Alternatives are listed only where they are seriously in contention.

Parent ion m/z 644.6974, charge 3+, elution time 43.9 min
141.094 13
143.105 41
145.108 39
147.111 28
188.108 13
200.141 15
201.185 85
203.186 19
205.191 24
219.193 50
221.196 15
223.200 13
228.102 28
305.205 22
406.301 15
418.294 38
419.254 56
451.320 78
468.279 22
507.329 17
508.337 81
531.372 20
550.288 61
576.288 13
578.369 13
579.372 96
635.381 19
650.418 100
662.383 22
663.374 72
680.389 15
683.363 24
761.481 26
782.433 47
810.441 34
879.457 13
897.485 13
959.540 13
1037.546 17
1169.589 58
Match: [iTRAQ8plex]-NMLFSGTNIAAGK[iTRAQ8plex]
Match confidence: 0.99
Modifications: an iTRAQ 8-plex tag on the N-terminus and an iTRAQ 8-plex tag on K13; Chemical formula: C71[13C]14H142N22[15N]2O24S; Precursor error: -2.9 ppm; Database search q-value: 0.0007
Marked peaks:
| m/z | ion |
|---|---|
| 419.254 | b1 |
| 451.320 | y1 |
| 508.337 | y2 |
| 550.288 | b2 |
| 579.372 | y3 |
| 635.381 | a3 |
| 650.418 | y4 |
| 663.374 | b3 |
| 810.441 | b4 |
| 879.457 | b5-H2O |
| 897.485 | b5 |
| 1037.546 | b7-H2O |
| 1169.589 | b8 |

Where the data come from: The sample was obtained from Homo sapiens. Sample conditions: strain: Calu-3; material: cells. For digestion, trypsin was used. Instrument of acquisition: TripleTOF 5600.